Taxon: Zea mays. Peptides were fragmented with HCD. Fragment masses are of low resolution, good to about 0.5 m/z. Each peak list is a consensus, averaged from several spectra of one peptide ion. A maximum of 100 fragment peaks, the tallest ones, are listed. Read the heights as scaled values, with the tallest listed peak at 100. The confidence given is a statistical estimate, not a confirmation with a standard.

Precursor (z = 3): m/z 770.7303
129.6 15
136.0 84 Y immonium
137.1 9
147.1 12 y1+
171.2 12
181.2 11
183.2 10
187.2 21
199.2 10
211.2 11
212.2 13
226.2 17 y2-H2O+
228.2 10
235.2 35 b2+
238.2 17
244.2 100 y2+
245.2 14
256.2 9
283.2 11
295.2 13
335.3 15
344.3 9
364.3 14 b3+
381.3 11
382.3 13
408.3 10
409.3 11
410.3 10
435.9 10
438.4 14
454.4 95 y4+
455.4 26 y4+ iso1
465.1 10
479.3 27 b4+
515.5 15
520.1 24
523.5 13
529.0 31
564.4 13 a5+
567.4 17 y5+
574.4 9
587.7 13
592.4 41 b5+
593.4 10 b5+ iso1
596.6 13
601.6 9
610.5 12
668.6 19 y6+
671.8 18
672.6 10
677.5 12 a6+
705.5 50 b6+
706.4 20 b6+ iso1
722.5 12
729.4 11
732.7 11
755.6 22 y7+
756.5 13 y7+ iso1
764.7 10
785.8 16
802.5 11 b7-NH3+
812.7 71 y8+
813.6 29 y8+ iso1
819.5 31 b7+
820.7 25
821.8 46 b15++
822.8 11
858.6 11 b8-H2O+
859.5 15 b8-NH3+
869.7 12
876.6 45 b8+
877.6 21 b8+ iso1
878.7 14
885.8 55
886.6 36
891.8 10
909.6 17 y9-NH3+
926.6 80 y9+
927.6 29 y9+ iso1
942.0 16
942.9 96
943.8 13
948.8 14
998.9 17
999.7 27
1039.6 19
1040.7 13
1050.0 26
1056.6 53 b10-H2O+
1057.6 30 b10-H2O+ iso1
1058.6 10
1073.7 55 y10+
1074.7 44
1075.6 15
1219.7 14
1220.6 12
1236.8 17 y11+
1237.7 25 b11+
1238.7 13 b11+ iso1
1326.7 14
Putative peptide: PHEDLLNGPTYFNGSTLPLPK
How sure: near certain
PTMs: none | Order taken from the database: P1-H2, P9-T10, P18-L19